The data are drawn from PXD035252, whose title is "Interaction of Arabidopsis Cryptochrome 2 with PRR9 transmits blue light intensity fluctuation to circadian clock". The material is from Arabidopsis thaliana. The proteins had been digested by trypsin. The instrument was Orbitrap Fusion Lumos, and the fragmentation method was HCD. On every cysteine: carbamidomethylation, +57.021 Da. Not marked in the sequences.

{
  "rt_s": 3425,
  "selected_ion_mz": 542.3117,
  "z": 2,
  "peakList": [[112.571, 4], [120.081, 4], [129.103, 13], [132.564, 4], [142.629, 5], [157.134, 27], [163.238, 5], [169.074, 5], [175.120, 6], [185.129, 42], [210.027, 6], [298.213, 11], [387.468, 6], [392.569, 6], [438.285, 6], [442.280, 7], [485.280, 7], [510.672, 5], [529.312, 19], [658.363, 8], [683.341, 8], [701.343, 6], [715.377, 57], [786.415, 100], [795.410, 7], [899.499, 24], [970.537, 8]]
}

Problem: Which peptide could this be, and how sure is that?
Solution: LAIAGESGPLR
Match confidence: 99%

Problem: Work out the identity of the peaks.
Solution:
m/z 157.134: a2
m/z 175.120: y1
m/z 185.129: b2
m/z 298.213: b3
m/z 442.280: y4
m/z 529.312: y5
m/z 715.377: y7
m/z 786.415: y8
m/z 899.499: y9
m/z 970.537: y10

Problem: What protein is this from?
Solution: Expansin-B3 (EXPB3, Q9M0I2), residues 133 to 143; the same sequence is also encoded elsewhere (other genes: 2).

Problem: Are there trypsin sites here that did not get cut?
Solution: Zero missed sites.

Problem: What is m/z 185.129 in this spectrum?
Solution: m/z 185.129 is b2: the first 2 residues (LA), charge 1+.